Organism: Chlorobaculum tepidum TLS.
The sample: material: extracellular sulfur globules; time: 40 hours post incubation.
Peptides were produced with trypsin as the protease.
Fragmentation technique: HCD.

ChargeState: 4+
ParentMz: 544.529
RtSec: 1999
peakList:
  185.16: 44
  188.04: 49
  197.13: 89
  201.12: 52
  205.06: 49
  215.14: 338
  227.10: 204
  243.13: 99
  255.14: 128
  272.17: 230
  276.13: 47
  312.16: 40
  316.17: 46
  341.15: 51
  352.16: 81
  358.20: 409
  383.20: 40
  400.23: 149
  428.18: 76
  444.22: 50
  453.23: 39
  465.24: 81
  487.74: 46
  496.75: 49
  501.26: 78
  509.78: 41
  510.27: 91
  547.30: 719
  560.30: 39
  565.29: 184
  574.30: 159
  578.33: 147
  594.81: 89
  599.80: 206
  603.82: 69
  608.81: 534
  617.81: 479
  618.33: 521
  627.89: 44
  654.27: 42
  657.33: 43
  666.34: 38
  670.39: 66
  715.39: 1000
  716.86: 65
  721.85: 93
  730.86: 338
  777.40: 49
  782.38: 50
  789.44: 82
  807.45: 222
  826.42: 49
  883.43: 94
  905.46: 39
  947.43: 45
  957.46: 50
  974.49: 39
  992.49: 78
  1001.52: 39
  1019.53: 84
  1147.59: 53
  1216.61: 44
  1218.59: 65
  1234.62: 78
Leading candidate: EISAIRHPDQSPEPAFQPR (99%)
Elemental formula: C95H147N29O30
Theoretical neutral mass: 2174.0869 Da
Matched intensity: 80%
Backbone bonds with an ion: 12 of 18
Protein: ATP-dependent Clp protease ATP-binding subunit ClpX (clpX, Q8KFC3)
Residues: 62-80
Observed mass: 2174.087 Da
Residues whose order the peaks leave open: E1-I2, S3-R6, P8-D9, P18-R19
Fragment ions: 715.39 [y6] | 547.30 [y4] | 608.81 [b11-H2O^2] | 618.33 [y5] | 617.81 [b11^2] | 358.20 [y6^2] | 215.14 [a2] | 730.86 [b13^2] | 272.17 [y2] | 807.45 [b7] | 227.10 [PE internal] | 565.29 [b10-H2O^2] | 574.30 [b10^2] | 400.23 [y3] | 255.14 [y2-NH3] | 243.13 [b2] | 721.85 [b13-H2O^2] | 510.27 [b9^2] | 1019.53 [b9] | 789.44 [b7-H2O] | 1234.62 [b11] | 501.26 [b9-H2O^2] | 428.18 [PDQS internal] | 670.39 [b6] | 1147.59 [b10] | 201.12 [IS internal] | 341.15 [PDQ internal] | 444.22 [PAFQ internal] | 826.42 [y7-H2O] | 276.13 [FQ internal] | 316.17 [PAF internal] | 1216.61 [b11-H2O] | 657.33 [b12-H2O^2] | 654.27 [PDQSPE internal] | 383.20 [b10^3] | 312.16 [b3-H2O] | 1001.52 [b9-H2O] | 666.34 [b12^2]